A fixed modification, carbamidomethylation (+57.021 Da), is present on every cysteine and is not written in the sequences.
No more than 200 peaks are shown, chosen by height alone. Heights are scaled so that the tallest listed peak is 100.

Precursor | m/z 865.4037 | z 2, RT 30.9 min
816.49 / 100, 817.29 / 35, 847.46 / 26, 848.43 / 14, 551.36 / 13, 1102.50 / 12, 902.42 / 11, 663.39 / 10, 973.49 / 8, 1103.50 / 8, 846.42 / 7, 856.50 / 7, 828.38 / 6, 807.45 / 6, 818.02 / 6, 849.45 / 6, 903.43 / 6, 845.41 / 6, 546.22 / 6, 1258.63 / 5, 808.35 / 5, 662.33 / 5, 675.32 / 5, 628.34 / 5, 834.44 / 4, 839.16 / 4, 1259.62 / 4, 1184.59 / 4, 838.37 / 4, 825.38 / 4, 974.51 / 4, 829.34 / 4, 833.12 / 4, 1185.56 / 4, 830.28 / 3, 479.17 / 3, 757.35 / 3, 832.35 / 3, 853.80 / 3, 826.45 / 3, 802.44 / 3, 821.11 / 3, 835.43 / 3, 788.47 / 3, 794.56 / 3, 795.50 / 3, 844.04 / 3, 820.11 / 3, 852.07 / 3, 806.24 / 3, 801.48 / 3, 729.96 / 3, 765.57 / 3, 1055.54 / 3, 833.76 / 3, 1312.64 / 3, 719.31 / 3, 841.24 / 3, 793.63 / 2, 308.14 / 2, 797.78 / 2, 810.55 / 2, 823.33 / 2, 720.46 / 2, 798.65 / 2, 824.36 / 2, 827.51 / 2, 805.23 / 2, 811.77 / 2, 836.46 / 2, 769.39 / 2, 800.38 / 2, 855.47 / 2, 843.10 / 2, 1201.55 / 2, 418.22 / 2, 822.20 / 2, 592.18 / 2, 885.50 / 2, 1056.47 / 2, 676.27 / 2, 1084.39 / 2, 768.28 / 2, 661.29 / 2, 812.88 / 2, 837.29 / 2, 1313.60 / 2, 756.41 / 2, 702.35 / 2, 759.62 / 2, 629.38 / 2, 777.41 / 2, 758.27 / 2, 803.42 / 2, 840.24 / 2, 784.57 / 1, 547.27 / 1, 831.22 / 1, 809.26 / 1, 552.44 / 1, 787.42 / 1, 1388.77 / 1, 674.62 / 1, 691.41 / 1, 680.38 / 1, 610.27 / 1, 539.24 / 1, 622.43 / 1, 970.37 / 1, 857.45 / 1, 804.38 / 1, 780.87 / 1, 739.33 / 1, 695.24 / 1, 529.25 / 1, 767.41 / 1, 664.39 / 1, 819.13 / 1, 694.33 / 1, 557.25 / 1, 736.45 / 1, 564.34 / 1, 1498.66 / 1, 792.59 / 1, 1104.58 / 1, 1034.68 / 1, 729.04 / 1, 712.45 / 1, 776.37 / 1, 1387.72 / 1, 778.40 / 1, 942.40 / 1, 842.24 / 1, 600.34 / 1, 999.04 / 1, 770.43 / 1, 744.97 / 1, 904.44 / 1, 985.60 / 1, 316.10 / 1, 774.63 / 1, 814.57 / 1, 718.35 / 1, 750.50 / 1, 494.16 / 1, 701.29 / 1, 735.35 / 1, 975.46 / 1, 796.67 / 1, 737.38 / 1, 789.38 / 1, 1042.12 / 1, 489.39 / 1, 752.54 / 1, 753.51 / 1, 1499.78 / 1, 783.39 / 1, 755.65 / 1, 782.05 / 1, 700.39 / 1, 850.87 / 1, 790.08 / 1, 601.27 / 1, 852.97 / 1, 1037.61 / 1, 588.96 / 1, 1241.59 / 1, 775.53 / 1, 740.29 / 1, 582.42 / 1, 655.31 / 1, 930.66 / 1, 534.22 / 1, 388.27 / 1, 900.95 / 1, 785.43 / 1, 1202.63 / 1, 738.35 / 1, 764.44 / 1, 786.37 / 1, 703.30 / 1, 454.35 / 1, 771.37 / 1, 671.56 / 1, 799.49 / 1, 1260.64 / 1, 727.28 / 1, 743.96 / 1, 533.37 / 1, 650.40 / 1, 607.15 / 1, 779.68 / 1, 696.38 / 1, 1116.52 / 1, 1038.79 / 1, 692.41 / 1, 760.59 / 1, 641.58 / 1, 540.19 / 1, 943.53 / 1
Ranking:
1. AEAAEGVEAGGLEGAGEGR (0.99)
Modifications: none
Monoisotopic mass: 1728.7915 Da
Precursor error: +0.8 ppm
Order taken from the database: A1-E5, G6-V7, G14-A15, G16-R19
Fragment ions: 546.22: y6; 547.27: y6 isotope; 628.34: b7; 629.38: b7 isotope; 675.32: y7; 676.27: y7 isotope; 757.35: b8; 758.27: b8 isotope; 788.47: y8; 789.38: y8 isotope; 800.38: a9; 845.41: y9; 856.50: p-H2O++; 902.42: y10; 903.43: y10 isotope; 973.49: y11; 974.51: y11 isotope; 1055.54: b12; 1056.47: b12 isotope; 1102.50: y12; 1103.50: y12 isotope; 1258.63: y14; 1259.62: y14 isotope; 1312.64: b15; 1313.60: b15 isotope

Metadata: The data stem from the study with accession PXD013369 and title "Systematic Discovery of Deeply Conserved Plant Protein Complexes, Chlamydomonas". Sampled organism(s): Chlamydomonas reinhardtii. Conditions of this sample: run type: fraction series; material: whole cells; fraction: 50. Enzymatic digestion was performed using trypsin. For these spectra the fragmentation method was CID. Fragment masses are of low resolution, good to about 0.5 m/z.